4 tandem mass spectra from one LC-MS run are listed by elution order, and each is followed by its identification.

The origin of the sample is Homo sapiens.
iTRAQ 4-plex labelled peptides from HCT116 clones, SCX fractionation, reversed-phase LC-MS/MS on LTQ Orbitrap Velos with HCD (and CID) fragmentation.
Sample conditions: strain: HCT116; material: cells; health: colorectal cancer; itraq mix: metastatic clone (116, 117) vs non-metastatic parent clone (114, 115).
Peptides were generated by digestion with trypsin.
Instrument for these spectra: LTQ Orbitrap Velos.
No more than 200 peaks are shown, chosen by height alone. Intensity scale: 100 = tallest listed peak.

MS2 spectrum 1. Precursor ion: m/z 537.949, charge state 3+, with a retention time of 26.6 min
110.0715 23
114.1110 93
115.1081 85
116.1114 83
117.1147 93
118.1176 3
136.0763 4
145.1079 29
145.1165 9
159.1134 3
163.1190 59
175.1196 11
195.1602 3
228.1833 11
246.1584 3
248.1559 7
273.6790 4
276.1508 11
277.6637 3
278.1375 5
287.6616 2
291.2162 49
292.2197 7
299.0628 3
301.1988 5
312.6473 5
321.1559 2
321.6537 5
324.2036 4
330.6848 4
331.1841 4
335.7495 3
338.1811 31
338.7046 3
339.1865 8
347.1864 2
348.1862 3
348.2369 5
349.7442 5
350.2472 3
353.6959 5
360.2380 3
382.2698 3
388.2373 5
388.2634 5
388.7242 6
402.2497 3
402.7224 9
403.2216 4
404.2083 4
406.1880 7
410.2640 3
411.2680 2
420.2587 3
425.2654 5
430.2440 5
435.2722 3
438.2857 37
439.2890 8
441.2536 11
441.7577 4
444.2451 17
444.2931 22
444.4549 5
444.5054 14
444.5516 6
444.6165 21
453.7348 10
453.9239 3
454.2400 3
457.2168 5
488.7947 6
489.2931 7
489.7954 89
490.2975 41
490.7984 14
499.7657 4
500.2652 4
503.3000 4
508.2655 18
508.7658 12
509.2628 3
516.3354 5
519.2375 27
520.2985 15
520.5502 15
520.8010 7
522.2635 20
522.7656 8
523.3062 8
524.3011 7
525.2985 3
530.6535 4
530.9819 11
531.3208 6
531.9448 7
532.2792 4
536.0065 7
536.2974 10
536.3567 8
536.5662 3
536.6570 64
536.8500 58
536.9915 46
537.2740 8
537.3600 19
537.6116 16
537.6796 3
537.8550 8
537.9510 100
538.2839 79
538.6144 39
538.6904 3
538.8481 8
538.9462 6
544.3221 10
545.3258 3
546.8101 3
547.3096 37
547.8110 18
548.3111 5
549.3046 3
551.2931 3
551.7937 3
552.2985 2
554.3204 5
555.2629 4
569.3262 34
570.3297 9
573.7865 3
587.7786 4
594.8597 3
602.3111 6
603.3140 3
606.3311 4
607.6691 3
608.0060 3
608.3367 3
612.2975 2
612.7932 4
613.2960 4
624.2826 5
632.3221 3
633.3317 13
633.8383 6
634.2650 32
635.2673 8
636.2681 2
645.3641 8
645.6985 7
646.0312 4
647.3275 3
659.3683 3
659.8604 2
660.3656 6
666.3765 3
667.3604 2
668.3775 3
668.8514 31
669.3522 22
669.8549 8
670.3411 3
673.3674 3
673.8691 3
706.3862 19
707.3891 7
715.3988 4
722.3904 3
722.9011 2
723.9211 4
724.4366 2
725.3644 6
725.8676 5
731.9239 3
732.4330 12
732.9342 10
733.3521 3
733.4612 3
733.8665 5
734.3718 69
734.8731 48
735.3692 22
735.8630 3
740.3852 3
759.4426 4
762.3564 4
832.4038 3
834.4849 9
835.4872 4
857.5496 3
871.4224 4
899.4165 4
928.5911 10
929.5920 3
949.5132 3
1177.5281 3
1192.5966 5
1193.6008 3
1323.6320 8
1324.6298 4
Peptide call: [iTRAQ4plex]-MAGDDK[iTRAQ4plex]HMFK[iTRAQ4plex]
How sure: 99%
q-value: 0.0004
Fragment annotation:
291.2162	y1+
438.2857	y2+
569.3262	y3+
706.3862	y4+
353.6959	y4++
489.7954	y5++
547.3096	y6++
633.3317	y8++
668.8514	y9++
276.1508	b1+
347.1864	b2+
404.2083	b3+
519.2375	b4+
634.2650	b5+
453.7348	b6++
522.2635	b7++
248.1559	a1+
531.9448	parent-H2O+++
537.9510	parent+++
110.0715	Imm-H
114.1110	reporter
115.1081	reporter
116.1114	reporter
117.1147	reporter
118.1176	reporter M+1
292.2197	y1+ M+1
439.2890	y2+ M+1
454.2400	b6++ M+1
490.2975	y5++ M+1
490.7984	y5++ M+2
522.7656	b7++ M+1
532.2792	parent-H2O+++ M+1
538.2839	parent+++ M+1
538.6144	parent+++ M+2
538.9462	parent+++ M+3
547.8110	y6++ M+1
548.3111	y6++ M+2
570.3297	y3+ M+1
633.8383	y8++ M+1
635.2673	b5+ M+1
636.2681	b5+ M+2
669.3522	y9++ M+1
669.8549	y9++ M+2
707.3891	y4+ M+1

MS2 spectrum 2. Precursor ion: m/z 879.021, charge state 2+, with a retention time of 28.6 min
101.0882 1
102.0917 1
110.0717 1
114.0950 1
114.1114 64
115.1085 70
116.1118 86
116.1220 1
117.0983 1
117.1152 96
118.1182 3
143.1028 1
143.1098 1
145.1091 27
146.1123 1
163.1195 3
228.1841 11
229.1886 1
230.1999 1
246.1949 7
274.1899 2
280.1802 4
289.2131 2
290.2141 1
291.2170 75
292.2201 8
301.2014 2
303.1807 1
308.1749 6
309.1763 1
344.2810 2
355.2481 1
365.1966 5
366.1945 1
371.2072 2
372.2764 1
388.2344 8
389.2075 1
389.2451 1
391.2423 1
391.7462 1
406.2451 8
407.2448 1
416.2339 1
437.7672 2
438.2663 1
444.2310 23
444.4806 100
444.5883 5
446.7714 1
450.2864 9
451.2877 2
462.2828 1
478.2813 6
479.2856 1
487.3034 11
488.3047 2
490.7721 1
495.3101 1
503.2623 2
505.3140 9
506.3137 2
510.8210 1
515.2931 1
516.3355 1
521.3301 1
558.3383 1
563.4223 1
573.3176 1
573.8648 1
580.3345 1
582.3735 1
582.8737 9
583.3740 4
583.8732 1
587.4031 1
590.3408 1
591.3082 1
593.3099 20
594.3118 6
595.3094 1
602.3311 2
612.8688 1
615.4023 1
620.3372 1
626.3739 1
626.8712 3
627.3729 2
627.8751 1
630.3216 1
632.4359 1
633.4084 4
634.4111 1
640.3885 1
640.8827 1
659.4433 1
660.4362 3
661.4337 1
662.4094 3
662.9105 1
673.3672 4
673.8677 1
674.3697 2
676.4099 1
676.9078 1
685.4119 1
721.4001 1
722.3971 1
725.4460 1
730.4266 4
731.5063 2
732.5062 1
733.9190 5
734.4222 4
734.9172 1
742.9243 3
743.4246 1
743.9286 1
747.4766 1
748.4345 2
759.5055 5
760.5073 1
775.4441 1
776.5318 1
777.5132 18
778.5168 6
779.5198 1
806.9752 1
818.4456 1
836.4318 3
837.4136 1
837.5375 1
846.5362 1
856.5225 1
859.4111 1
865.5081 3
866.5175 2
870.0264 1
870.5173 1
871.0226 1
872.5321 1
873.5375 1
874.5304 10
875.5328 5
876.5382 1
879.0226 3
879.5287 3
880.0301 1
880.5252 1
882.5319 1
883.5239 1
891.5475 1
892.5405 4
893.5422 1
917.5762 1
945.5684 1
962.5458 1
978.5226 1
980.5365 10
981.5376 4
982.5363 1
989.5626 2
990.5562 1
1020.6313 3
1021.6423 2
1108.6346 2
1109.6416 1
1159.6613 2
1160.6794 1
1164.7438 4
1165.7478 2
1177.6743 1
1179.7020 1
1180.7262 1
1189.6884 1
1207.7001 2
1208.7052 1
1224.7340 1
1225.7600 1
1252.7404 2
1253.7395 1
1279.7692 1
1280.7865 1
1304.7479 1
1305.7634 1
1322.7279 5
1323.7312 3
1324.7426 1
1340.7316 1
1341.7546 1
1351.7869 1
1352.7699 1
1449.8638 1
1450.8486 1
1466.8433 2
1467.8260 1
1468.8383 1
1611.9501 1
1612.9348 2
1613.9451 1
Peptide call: [iTRAQ4plex]-YGIDK[iTRAQ4plex]DK[iTRAQ4plex]VDK[iTRAQ4plex]
How sure: 99%
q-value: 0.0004
Fragment annotation:
291.2170	y1+
406.2451	y2+
505.3140	y3+
777.5132	y4+
892.5405	y5+
446.7714	y5++
1164.7438	y6+
582.8737	y6++
1279.7692	y7+
640.3885	y7++
1449.8638	y9+
725.4460	y9++
308.1749	b1+
365.1966	b2+
478.2813	b3+
593.3099	b4+
865.5081	b5+
980.5365	b6+
490.7721	b6++
1252.7404	b7+
626.8712	b7++
676.4099	b8++
1466.8433	b9+
733.9190	b9++
274.1899	y1-NH3+
388.2344	y2-H2O+
487.3034	y3-H2O+
759.5055	y4-H2O+
874.5304	y5-H2O+
437.7672	y5-H2O++
573.8648	y6-H2O++
280.1802	a1+
450.2864	a3+
1224.7340	a7+
870.0264	parent-H2O++
870.5173	parent-NH3++
879.0226	parent++
344.2810	int. K[iTRAQ4plex]V-CO
372.2764	int. K[iTRAQ4plex]V
503.2623	int. DK[iTRAQ4plex]D
558.3383	int. GIDK[iTRAQ4plex]
602.3311	int. DK[iTRAQ4plex]VD
660.4362	int. K[iTRAQ4plex]DK[iTRAQ4plex]
145.1091	tag ion
114.1114	reporter
115.1085	reporter
116.1118	reporter
116.1220	reporter
117.1152	reporter
118.1182	reporter M+1
146.1123	tag ion M+1
292.2201	y1+ M+1
309.1763	b1+ M+1
407.2448	y2+ M+1
438.2663	y5-H2O++ M+1
451.2877	a3+ M+1
479.2856	b3+ M+1
488.3047	y3-H2O+ M+1
506.3137	y3+ M+1
583.3740	y6++ M+1
583.8732	y6++ M+2
594.3118	b4+ M+1
595.3094	b4+ M+2
627.3729	b7++ M+1
627.8751	b7++ M+2
661.4337	int. K[iTRAQ4plex]DK[iTRAQ4plex] M+1
676.9078	b8++ M+1
734.4222	b9++ M+1
734.9172	b9++ M+2
760.5073	y4-H2O+ M+1
778.5168	y4+ M+1
779.5198	y4+ M+2
866.5175	b5+ M+1
871.0226	parent-NH3++ M+1
875.5328	y5-H2O+ M+1
876.5382	y5-H2O+ M+2
879.5287	parent++ M+1
880.0301	parent++ M+2
880.5252	parent++ M+3
893.5422	y5+ M+1
981.5376	b6+ M+1
982.5363	b6+ M+2
1165.7478	y6+ M+1
1253.7395	b7+ M+1

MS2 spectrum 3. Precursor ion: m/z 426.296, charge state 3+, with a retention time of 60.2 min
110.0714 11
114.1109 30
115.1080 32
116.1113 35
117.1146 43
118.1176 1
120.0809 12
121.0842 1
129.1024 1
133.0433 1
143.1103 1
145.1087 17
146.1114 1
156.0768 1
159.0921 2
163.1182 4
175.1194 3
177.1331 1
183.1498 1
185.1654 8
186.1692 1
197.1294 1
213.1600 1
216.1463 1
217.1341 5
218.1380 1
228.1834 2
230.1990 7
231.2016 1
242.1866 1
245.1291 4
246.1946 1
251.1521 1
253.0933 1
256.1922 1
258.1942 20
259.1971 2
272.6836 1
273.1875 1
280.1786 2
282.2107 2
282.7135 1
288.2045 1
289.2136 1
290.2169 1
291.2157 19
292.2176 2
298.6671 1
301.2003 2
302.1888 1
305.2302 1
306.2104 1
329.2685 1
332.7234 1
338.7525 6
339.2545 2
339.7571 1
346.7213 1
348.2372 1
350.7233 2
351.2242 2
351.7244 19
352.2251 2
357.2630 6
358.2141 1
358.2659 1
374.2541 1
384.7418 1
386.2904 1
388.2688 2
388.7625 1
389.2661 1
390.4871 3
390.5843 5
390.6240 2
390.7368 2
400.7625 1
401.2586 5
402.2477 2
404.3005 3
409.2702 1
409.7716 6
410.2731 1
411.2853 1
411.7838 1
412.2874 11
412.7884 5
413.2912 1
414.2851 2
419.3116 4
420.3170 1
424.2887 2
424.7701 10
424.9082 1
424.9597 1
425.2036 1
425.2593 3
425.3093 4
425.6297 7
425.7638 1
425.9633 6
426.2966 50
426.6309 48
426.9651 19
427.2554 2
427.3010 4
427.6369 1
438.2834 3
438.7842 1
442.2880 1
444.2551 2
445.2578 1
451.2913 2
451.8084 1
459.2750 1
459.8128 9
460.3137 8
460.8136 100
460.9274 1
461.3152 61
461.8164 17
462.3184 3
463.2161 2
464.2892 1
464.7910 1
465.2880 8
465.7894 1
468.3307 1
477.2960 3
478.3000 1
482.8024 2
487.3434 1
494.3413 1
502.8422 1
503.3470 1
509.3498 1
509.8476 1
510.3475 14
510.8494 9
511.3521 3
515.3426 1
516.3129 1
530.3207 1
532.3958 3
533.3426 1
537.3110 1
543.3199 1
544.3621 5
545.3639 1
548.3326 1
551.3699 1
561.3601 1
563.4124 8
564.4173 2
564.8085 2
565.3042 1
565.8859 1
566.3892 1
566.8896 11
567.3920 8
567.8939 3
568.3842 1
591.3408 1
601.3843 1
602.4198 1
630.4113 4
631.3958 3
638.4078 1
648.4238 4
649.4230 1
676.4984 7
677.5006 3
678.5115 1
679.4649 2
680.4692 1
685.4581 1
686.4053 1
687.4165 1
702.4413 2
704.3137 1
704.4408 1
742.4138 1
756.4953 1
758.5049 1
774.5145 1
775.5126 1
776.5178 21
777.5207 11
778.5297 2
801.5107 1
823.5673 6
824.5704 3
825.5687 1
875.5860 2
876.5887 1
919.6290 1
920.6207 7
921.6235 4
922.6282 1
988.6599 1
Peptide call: [iTRAQ4plex]-LVPFLK[iTRAQ4plex]K[iTRAQ4plex]
How sure: 98%
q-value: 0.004
Fragment annotation:
291.2157	y1+
563.4124	y2+
282.2107	y2++
676.4984	y3+
338.7525	y3++
823.5673	y4+
412.2874	y4++
920.6207	y5+
460.8136	y5++
510.3475	y6++
258.1942	b1+
357.2630	b2+
601.3843	b4+
230.1990	a1+
329.2685	a2+
426.2966	parent+++
197.1294	int. VP
217.1341	int. PF-CO
245.1291	int. PF
358.2141	int. PFL
386.2904	int. LK[iTRAQ4plex]
630.4113	int. PFLK[iTRAQ4plex]
120.0809	Imm-F
145.1087	tag ion
114.1109	reporter
115.1080	reporter
116.1113	reporter
117.1146	reporter
118.1176	reporter M+1
121.0842	Imm-F M+1
146.1114	tag ion M+1
218.1380	int. PF-CO M+1
231.2016	a1+ M+1
259.1971	b1+ M+1
282.7135	y2++ M+1
292.2176	y1+ M+1
339.2545	y3++ M+1
339.7571	y3++ M+2
358.2659	b2+ M+1
412.7884	y4++ M+1
413.2912	y4++ M+2
426.6309	parent+++ M+1
426.9651	parent+++ M+2
427.3010	parent+++ M+3
461.3152	y5++ M+1
461.8164	y5++ M+2
462.3184	y5++ M+3
510.8494	y6++ M+1
511.3521	y6++ M+2
564.4173	y2+ M+1
677.5006	y3+ M+1
824.5704	y4+ M+1
825.5687	y4+ M+2
921.6235	y5+ M+1
922.6282	y5+ M+2

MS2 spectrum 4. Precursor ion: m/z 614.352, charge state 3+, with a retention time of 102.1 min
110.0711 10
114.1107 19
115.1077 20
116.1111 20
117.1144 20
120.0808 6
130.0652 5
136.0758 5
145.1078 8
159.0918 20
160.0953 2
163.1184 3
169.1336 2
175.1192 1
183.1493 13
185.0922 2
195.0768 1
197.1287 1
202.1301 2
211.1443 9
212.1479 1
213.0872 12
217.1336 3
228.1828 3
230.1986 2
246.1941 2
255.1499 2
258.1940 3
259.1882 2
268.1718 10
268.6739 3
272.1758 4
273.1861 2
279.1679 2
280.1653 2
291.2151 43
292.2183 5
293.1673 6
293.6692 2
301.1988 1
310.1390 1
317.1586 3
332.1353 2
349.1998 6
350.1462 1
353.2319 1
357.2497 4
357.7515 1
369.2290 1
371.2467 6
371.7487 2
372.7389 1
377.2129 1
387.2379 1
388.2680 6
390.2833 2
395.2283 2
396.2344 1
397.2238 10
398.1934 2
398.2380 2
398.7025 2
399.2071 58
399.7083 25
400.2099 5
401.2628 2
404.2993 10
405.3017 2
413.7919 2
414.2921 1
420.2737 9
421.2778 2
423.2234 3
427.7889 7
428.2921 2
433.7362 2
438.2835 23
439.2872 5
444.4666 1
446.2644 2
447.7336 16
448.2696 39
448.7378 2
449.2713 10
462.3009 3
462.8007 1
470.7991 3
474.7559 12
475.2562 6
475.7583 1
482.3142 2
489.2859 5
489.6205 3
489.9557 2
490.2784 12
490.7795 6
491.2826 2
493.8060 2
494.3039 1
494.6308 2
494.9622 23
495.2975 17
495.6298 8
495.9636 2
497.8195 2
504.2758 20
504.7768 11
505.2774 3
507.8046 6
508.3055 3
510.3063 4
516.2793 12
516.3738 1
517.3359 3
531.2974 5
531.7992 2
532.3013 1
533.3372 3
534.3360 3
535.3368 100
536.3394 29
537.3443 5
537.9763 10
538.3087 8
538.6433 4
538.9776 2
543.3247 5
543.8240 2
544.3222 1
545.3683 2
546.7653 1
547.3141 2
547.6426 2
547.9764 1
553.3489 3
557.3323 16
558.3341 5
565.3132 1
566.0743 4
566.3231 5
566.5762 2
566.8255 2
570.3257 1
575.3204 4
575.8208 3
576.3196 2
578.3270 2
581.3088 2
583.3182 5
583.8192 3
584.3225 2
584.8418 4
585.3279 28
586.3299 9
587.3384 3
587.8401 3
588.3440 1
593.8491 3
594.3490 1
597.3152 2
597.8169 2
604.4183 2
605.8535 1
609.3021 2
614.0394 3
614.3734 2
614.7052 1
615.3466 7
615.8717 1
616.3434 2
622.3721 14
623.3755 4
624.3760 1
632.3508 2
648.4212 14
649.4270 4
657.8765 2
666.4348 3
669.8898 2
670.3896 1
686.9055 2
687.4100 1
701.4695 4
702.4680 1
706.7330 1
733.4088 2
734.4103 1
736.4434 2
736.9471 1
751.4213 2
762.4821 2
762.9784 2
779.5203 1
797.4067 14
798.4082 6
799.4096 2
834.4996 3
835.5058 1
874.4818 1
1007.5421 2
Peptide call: [iTRAQ4plex]-GFVHPDPLWIPFK[iTRAQ4plex]
How sure: 99%
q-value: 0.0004
Fragment annotation:
291.2151	y1+
438.2835	y2+
535.3368	y3+
268.1718	y3++
648.4212	y4+
834.4996	y5+
202.1301	b1+
349.1998	b2+
448.2696	b3+
585.3279	b4+
293.1673	b4++
797.4067	b6+
399.2071	b6++
447.7336	b7++
1007.5421	b8+
504.2758	b8++
597.3152	b9++
420.2737	a3+
557.3323	a4+
183.1493	int. PL-CO
185.0922	int. PD-CO
211.1443	int. PL
213.0872	int. PD
310.1390	int. PDP
350.1462	int. HPD
397.2238	int. PLW
423.2234	int. PDPL
510.3063	int. PLWI
609.3021	int. PDPLW
110.0711	Imm-H
120.0808	Imm-F
159.0918	Imm-W
145.1078	tag ion
114.1107	reporter
115.1077	reporter
116.1111	reporter
117.1144	reporter
160.0953	Imm-W M+1
212.1479	int. PL M+1
268.6739	y3++ M+1
292.2183	y1+ M+1
293.6692	b4++ M+1
399.7083	b6++ M+1
400.2099	b6++ M+2
421.2778	a3+ M+1
439.2872	y2+ M+1
449.2713	b3+ M+1
504.7768	b8++ M+1
505.2774	b8++ M+2
536.3394	y3+ M+1
537.3443	y3+ M+2
558.3341	a4+ M+1
586.3299	b4+ M+1
587.3384	b4+ M+2
588.3440	b4+ M+3
597.8169	b9++ M+1
649.4270	y4+ M+1
798.4082	b6+ M+1
799.4096	b6+ M+2
835.5058	y5+ M+1